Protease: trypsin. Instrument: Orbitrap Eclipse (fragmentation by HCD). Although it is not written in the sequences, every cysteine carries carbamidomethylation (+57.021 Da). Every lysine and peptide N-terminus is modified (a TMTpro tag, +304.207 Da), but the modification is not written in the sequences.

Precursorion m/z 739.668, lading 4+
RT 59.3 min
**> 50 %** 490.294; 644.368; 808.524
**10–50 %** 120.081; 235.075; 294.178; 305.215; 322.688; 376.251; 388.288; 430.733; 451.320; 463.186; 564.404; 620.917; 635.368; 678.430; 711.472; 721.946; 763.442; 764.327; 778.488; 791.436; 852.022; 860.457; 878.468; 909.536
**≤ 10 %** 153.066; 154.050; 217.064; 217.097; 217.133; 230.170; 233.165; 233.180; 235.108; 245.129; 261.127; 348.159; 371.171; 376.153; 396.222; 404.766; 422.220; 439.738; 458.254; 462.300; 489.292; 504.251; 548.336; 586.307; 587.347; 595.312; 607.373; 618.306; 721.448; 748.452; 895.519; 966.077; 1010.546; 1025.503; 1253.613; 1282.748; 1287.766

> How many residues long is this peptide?
The peptide has 18 residues.

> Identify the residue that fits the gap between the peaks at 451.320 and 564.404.
A gap of 113.084 fits leucine or isoleucine (L/I), residue mass 113.084.

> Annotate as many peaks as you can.
451.320 y1 | 564.404 y2 | 711.472 y3 | 808.524 y4 | 404.766 y4++ | 620.917 y5++ | 678.430 y6++ | 721.946 y7++ | 778.488 y8++ | 852.022 y9++ | 909.536 y10++ | 966.077 y11++ | 376.251 b1 | 490.294 b2 | 587.347 b3 | 644.368 b4 | 791.436 b5 | 878.468 b6 | 1025.503 b7 | 1253.613 b9 | 860.457 b6-H2O | 462.300 a2 | 763.442 a5 | 217.064 internal SM(ox)-H2O | 217.097 internal FS-H2O | 217.133 internal PF-CO | 235.075 internal SM(ox) | 235.108 internal FS | 245.129 internal PF | 261.127 internal M(ox)L | 348.159 internal SM(ox)L | 376.153 internal M(ox)LD | 463.186 internal SM(ox)LD | 548.336 internal DK | 635.368 internal SDK | 748.452 internal LSDK | 120.081 imm. F | 305.215 cleaved tag

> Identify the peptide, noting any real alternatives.
ANPGFSM(ox)LDFLSDKPFIK
Estimated confidence: firm

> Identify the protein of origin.
Adipocyte plasma membrane-associated protein (Apmap, Q9D7N9), residues 324 to 341.